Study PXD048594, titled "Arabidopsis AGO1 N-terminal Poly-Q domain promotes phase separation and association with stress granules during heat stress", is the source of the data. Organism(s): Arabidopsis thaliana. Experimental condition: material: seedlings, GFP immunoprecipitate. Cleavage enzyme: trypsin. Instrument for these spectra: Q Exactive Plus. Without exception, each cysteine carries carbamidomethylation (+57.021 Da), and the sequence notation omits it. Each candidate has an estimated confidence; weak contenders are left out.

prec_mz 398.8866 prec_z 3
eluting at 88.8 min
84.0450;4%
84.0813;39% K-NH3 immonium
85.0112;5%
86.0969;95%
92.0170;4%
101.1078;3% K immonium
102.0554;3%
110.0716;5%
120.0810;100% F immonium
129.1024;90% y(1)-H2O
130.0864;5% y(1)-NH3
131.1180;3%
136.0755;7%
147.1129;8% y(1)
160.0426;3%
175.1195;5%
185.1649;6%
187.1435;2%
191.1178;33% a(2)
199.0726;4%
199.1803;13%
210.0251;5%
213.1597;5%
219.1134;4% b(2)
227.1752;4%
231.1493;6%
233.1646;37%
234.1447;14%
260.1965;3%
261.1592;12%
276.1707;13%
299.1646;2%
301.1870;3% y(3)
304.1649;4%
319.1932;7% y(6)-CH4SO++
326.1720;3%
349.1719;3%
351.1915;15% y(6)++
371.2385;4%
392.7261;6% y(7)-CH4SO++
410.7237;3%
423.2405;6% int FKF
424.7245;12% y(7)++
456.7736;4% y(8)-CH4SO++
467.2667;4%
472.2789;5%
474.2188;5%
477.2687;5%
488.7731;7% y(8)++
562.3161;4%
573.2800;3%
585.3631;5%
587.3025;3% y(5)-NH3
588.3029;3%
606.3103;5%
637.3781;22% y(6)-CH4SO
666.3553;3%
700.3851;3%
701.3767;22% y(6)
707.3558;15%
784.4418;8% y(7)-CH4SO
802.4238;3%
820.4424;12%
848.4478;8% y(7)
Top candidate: AFKFPM[+15.9949]RPGK (firm, 98%)
Share of listed intensity explained: 53% | Cleavages seen: 5 of 9 | Measured neutral mass: 1193.638 Da
Likely also present: LFLLTEKDSK (3+, m/z 398.56): 234.1447 y(2) | 261.1592 b(2) | 349.1719 y(3) | 477.2687 y(4) | 606.3103 y(5) | 707.3558 y(6) | 820.4424 y(7)